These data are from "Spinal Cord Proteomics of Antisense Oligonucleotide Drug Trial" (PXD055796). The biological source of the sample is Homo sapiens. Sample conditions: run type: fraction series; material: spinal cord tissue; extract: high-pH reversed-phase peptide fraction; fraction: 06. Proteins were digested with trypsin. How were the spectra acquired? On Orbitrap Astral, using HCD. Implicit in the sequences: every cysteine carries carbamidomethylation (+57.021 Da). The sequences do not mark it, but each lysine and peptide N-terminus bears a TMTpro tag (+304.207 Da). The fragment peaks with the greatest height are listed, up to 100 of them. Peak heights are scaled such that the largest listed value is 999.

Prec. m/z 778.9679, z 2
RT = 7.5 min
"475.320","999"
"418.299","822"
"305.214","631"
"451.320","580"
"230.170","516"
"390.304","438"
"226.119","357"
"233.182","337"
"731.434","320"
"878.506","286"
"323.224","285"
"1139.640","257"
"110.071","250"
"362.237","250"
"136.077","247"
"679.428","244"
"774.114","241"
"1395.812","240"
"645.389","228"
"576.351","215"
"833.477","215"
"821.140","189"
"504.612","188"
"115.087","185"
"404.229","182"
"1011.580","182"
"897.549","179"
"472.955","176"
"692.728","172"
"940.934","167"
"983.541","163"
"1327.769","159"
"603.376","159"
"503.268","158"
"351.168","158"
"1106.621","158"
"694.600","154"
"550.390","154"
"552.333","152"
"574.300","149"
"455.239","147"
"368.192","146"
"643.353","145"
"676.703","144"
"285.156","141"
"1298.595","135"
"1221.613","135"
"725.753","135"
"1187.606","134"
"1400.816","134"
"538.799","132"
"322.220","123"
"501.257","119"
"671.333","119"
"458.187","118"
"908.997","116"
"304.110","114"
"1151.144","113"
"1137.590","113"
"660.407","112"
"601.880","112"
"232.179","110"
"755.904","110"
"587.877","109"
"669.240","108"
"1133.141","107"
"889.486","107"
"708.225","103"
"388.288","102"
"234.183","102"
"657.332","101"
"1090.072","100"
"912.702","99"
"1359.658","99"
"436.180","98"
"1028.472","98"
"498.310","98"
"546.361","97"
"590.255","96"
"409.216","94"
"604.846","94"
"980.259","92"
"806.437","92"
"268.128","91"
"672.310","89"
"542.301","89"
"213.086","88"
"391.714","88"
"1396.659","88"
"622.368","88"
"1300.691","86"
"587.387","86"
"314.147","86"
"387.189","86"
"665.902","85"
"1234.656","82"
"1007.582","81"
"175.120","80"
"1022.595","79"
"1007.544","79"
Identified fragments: 451.320 -> y1; 550.390 -> y2; 679.428 -> y3; 897.549 -> y5; 1011.580 -> y7; 1139.640 -> y9; 418.299 -> b1; 475.320 -> b2; 546.361 -> b3; 603.376 -> b4; 660.407 -> b5; 731.434 -> b6; 878.506 -> b7; 1007.544 -> b8; 1106.621 -> b9; 390.304 -> a1; 305.214 -> whole tag
Plausible peptides:
* LGAGGAFEVK: 0.99
Elemental formula: C59[13C]14H119N13[15N]4O19
Precursor error: -0.4 ppm
Matched intensity: 33%
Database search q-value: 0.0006
Protein match: Microtubule-associated serine/threonine-protein kinase 1 (MAST1, Q9Y2H9)
Position in protein: 633-642